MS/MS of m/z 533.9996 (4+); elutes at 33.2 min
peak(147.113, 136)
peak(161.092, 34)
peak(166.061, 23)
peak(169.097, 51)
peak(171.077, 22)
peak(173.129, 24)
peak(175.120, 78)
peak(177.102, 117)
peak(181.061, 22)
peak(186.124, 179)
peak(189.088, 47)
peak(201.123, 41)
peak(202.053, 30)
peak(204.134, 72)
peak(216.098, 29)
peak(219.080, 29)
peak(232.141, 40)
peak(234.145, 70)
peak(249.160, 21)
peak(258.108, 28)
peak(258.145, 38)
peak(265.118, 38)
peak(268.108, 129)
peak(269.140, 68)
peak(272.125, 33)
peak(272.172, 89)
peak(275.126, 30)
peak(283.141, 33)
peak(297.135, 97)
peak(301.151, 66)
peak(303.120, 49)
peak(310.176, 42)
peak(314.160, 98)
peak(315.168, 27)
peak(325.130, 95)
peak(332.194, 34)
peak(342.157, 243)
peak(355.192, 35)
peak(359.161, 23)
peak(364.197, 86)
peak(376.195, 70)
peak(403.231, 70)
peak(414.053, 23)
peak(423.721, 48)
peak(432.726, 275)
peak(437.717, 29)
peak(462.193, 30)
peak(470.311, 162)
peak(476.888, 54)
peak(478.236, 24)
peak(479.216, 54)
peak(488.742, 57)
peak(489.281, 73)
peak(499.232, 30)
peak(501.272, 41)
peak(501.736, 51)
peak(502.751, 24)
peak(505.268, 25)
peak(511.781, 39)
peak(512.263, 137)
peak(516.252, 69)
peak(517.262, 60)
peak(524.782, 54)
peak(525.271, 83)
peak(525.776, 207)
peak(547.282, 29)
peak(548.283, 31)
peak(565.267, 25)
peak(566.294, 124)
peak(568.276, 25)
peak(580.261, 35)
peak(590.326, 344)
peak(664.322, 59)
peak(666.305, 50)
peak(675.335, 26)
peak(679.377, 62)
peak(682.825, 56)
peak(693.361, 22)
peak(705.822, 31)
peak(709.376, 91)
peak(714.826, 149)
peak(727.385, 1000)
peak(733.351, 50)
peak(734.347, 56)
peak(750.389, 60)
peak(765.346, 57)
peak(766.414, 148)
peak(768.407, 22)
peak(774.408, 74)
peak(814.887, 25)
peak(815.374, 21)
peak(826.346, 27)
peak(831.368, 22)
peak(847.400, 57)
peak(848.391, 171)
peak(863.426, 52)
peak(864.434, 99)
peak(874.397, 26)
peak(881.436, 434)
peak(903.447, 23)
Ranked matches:
* STTSQVTPAEEKDGHSPM[+15.9949]SK | 90%
PTMs: oxidation on M18
Error: +0.1 ppm
Matched intensity: 13%
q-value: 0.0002
Source protein: Microtubule-associated protein 1A (MAP1A, P78559)
Protein positions: 2649-2668
Observed mass: 2131.969 Da
Order taken from the database: S1-T2, T3-Q5, A9-E11, K12-H15, P17-M18
Assigned peaks: 147.113 [y1], 161.092 [a2], 171.077 [b2-H2O], 189.088 [b2], 234.145 [y2], 272.125 [b3-H2O], 283.141 [y5 2+], 359.161 [b4-H2O], 476.888 [y13 3+], 478.236 [y4], 501.272 [y5-CH4SO], 501.736 [y9 2+], 565.267 [y5], 666.305 [y12 2+], 682.825 [y13-CH4SO 2+], 705.822 [y13-H2O 2+], 714.826 [y13 2+], 733.351 [y14-CH4SO 2+], 765.346 [y14 2+], 814.887 [y15 2+]

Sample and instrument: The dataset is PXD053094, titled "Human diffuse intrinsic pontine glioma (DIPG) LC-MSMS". Source organism: Homo sapiens. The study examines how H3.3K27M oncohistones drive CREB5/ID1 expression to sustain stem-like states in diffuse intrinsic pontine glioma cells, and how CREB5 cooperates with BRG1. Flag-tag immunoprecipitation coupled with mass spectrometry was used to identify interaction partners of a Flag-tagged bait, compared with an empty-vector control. Recorded for this sample: material: anti-Flag immunoprecipitate from whole-cell lysate; extract: Flag affinity pull-down, SDS-PAGE gel bands. enzyme=trypsin. Recorded with HCD fragmentation (instrument: Q Exactive HF).